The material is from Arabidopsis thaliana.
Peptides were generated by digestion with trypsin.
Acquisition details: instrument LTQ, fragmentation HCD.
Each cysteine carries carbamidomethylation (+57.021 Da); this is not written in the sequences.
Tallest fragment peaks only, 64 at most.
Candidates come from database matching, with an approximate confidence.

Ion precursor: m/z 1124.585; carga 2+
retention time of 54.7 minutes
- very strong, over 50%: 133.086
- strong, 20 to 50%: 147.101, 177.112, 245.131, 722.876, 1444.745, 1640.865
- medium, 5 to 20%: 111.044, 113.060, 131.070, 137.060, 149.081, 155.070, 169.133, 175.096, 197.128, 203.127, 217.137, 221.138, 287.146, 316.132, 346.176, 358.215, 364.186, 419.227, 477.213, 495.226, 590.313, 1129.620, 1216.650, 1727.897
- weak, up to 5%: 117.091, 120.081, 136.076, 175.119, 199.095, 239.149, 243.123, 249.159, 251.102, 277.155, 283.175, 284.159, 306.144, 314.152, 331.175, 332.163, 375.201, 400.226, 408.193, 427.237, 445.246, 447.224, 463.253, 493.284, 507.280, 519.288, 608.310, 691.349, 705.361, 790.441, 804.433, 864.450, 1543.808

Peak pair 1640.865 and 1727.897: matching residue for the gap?
Measured gap 87.032 versus residue mass 87.032: a match to serine (S).

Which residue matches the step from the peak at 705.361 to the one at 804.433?
Taking the difference yields 99.072, in agreement with valine (V), residue mass 99.068.

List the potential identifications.
#1 IMLYSPVPMSPLESLASSAVR: 0.99

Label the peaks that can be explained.
y1 175.119
y5 519.288
y8 790.441
y11 1129.620
y12 1216.650
y14 1444.745
y14^2 722.876
y15 1543.808
y16 1640.865
y17 1727.897
y17^2 864.450
b2 245.131
b3 358.215
b5 608.310
b6 705.361
b7 804.433
a2 217.137
int. SPV 284.159
int. PMS 316.132
int. LYS-18 346.176
int. LYS 364.186
int. MLY 408.193
int. YSPV 447.224
int. MLYS 495.226
imm. Y 136.076

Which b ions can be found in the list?
b2, b3, b5, b6 and b7.

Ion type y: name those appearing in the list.
y1, y5, y8, y11, y12, y14, y15, y16 and y17.